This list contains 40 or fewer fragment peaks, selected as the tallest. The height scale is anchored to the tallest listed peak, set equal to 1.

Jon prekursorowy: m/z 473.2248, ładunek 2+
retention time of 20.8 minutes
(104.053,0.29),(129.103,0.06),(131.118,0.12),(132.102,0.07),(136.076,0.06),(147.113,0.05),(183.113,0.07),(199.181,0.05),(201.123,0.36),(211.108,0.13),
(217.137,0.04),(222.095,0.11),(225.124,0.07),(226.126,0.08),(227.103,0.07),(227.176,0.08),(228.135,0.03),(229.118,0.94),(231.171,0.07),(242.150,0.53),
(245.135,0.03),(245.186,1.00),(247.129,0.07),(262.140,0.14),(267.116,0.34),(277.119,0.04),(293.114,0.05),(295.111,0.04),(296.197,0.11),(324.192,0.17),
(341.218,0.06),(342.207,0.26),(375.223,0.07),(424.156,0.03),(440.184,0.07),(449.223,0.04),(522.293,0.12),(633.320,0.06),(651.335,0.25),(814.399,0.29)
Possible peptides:
1. MYEFIDK (confidence 99%)
PTMs: none
Formula: C44H64N8O13S
Calculated monoisotopic mass: 944.4314 Da
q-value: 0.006
Order not fixed by the main ion series: none
Ion assignments: 267.116 (a2), 104.053 (imm. M), 814.399 (y6), 651.335 (y5), 262.140 (y2), 522.293 (y4), 375.223 (y3), 440.184 (int(YEF)), 633.320 (y5-H2O), 129.103 (y1-H2O), 136.076 (imm. Y), 147.113 (y1), 295.111 (b2), 424.156 (b3)

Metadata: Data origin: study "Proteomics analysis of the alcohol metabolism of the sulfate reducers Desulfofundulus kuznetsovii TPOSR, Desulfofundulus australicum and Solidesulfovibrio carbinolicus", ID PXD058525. Experimental condition: organism: Desulfofundulus kuznetsovii; strain: TPOSR; material: cells; genotype: wild type; treatment: electron donor: butanol; dose: 5 mM; medium: sulfate basal medium with cobalt and vitamin B12; time: mid-exponential phase; setting: 55 °C. The proteins had been digested by trypsin. Instrument: Orbitrap Exploris 480, HCD.